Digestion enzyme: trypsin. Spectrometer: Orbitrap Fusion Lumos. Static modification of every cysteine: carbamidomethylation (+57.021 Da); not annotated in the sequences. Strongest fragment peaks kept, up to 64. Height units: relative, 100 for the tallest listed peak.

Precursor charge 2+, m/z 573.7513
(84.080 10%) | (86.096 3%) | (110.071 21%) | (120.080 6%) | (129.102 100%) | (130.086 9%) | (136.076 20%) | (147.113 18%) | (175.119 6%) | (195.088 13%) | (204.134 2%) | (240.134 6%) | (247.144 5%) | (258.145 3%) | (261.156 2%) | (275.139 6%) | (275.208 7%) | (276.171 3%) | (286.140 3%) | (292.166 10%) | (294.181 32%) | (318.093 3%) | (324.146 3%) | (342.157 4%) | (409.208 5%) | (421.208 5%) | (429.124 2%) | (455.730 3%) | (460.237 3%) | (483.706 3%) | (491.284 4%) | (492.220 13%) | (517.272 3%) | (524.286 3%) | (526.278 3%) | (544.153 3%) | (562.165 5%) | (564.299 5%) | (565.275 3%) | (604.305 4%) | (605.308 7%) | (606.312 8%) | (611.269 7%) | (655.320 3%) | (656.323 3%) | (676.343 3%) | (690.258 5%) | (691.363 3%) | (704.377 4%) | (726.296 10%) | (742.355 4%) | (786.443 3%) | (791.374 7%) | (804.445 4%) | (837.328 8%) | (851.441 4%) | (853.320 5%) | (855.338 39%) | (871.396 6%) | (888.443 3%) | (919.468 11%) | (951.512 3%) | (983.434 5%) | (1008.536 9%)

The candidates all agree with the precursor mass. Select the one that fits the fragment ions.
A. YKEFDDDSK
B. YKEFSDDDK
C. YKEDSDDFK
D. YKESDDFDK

(C)
In terms of matched b and y ions, the counts are 8 for A, 8 for B, 11 for C and 8 for D.

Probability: 0.99
Peak identities: 84.080 imm(K-NH3) | 120.080 imm(F) | 129.102 y1-H2O | 130.086 y1-NH3 | 136.076 imm(Y) | 147.113 y1 | 275.139 b2-NH3 | 276.171 y2-H2O | 292.166 b2 | 294.181 y2 | 318.093 int(DSD) | 409.208 y3 | 421.208 b3 | 483.706 y8-NH3(2+) | 492.220 y8(2+) | 611.269 y5 | 726.296 y6 | 837.328 y7-H2O | 853.320 b7 | 855.338 y7 | 983.434 y8
Probably mixed in: HGFLAESEKK, 2+, precursor 573.30. Ions: 195.088 b2 | 275.208 y2 | 342.157 b3 | 491.284 y4 | 526.278 b5 | 655.320 b6 | 691.363 y6 | 742.355 b7 | 804.445 y7 | 871.396 b8 | 951.512 y8 | 1008.536 y9